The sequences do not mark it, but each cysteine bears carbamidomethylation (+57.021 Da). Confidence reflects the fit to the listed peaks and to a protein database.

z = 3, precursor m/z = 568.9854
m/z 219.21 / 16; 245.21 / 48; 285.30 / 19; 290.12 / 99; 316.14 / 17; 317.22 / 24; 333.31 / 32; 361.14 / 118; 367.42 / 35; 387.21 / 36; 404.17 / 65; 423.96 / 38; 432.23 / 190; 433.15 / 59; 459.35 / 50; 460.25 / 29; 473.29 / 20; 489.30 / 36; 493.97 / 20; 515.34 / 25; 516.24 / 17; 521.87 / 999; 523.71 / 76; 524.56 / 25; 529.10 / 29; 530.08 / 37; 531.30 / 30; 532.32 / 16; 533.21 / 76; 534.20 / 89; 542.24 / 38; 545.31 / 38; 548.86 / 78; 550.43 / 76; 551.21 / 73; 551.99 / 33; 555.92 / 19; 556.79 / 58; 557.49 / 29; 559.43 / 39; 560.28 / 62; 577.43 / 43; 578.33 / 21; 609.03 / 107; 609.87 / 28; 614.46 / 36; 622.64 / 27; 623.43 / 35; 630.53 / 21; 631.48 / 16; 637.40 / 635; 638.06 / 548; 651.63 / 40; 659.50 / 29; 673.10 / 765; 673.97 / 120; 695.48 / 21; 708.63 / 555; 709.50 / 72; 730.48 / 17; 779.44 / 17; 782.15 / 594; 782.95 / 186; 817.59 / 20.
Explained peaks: 317.22 is y3 +AAR | 577.43 is y5 +FL | 459.35 is y8 2+ +ALR | 609.03 is y11 2+ +AVE | 637.40 is y12 2+ +G | 673.10 is y13 2+ +A | 708.63 is y14 2+ +A | 782.15 is y15 2+ +F | 521.87 is y15 3+ | 290.12 is b3 +AAF | 361.14 is b4 +A | 432.23 is b5 +A | 489.30 is b6 +G | 433.15 is b5 isotope | 578.33 is y5 isotope
Best match: AAFAAGAVEALRFLAAR
Confidence: secure
Mods: none
Formula: C78H125N23O20
Precursor error: -7.5 ppm
Bond coverage: 8 of 16
Source protein: Dihydrodipicolinate reductase N-terminal domain-containing protein (CHLRE_16g656300v5, A8J8G6)
Residues: 245-261
Neutral mass: 1703.934 Da
Order not fixed by the main ion series: A7-E9, A10-R12, F13-L14, A15-R17

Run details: Taxonomy: Chlamydomonas reinhardtii. Cleaved with trypsin. Fragment tolerance: 0.5 m/z.